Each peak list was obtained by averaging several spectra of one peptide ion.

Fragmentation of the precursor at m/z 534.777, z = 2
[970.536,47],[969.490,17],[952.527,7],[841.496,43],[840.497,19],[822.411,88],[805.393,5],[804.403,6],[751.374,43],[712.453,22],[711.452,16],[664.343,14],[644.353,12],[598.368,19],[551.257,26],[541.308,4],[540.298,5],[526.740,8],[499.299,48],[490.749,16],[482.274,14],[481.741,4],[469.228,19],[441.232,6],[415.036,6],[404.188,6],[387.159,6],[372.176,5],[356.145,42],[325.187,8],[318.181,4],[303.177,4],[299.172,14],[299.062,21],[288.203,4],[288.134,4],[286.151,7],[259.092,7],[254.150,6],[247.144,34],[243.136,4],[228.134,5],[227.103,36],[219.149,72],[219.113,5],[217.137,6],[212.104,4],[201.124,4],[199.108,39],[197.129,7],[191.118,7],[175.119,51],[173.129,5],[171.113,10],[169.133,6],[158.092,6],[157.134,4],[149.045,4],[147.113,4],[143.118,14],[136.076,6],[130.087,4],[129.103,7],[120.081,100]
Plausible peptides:
1) VFASLFNDR (secure)
Mods: none; Cleavages seen: 6 of 8; Protein match: Phosphoenolpyruvate synthase (ppsA, P23538); Position in protein: 163-171
Explained peaks: 175.119 [y1]; 404.188 [y3]; 551.257 [y4]; 664.343 [y5]; 751.374 [y6]; 822.411 [y7]; 247.144 [b2]; 318.181 [b3]; 158.092 [y1-NH3]; 387.159 [y3-NH3]; 804.403 [y7-H2O]; 219.149 [a2]; 173.129 [internal SL-CO]; 191.118 [internal FA-CO]; 201.124 [internal SL]; 219.113 [internal FA]; 120.081 [imm. F]; 805.393 [y7-H2O+i]

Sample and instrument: Organism: Escherichia coli. Fragmented by HCD.